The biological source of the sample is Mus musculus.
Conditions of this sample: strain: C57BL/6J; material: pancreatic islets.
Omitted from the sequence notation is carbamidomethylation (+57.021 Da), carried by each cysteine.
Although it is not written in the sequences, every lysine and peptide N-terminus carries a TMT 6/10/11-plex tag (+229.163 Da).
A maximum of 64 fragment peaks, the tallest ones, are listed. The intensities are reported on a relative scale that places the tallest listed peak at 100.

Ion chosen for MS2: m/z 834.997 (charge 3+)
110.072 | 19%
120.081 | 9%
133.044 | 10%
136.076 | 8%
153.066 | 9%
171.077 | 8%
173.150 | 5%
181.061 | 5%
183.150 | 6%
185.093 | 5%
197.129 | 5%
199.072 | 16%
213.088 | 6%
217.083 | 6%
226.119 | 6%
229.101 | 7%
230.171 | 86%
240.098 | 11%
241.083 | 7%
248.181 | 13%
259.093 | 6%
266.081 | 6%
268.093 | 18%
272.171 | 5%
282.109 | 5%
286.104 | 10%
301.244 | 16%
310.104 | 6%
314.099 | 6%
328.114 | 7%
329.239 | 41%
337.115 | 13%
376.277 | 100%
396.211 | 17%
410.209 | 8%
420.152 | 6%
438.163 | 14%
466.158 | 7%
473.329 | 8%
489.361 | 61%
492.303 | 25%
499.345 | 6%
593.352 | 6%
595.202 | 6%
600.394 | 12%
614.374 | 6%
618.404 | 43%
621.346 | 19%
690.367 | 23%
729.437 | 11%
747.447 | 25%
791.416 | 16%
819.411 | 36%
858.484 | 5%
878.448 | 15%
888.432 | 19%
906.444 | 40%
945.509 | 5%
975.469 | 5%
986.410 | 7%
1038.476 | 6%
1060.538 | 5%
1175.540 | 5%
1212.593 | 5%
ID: VYES[+79.9663]ESCT[+79.9663]DS[+79.9663]EEELK - fair, 65%; or VYES[+79.9663]ES[+79.9663]CTDS[+79.9663]EEELK - speculative, 30%
Protein: DNA polymerase delta subunit 3 (Pold3, Q9EQ28) | Position in protein: 400-414
Peaks accounted for under the best match:
133.044  immonium C(cam)
136.076  immonium Y
199.072  int ES-H2O
217.083  int ES
230.171  tag ion
241.083  int EE-H2O
259.093  int EE
301.244  a1
329.239  b1
376.277  y1
489.361  y2
492.303  b2
593.352  a3
600.394  y3-H2O
618.404  y3
621.346  b3
690.367  b4-H3PO4
729.437  y4-H2O
747.447  y4
819.411  b5-H3PO4
858.484  y5-H2O
906.444  b6-H3PO4
945.509  y6-H3PO4
986.410  b6-H2O
1060.538  y7-H3PO4